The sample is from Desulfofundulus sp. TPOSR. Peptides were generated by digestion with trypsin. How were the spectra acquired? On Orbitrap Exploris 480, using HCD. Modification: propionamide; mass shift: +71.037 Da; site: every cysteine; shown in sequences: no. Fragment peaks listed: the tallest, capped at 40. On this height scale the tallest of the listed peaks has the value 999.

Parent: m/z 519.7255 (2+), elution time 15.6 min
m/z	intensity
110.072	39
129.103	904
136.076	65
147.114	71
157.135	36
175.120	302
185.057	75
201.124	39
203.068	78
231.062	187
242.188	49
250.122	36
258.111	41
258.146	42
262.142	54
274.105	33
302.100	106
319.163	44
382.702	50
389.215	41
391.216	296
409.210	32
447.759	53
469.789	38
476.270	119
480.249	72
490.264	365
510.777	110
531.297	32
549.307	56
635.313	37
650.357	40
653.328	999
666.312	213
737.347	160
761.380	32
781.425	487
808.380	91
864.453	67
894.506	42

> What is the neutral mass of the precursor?
That works out to 1037.436 Da: (m/z − 1.00728) × 2.

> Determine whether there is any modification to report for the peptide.
No modification to report.

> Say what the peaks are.
129.103 (y1-H2O), 147.114 (y1), 203.068 (a2), 231.062 (b2), 262.142 (y2), 274.105 (a3), 302.100 (b3), 409.210 (y3), 480.249 (y4), 666.312 (y6), 737.347 (y7), 808.380 (y8)

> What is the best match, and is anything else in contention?
#1 DDAAGEAFDK 99%

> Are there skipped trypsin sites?
Missed cleavages: none.

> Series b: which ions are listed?
b2 and b3.

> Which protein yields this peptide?
tRNA N6-adenosine threonylcarbamoyltransferase (tsaD, A0A6N7ILW0, Desulfofundulus thermobenzoicus), residues 161 to 170; the same sequence is also encoded elsewhere (other genes: 1).

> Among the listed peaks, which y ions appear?
y1, y2, y3, y4, y6, y7 and y8.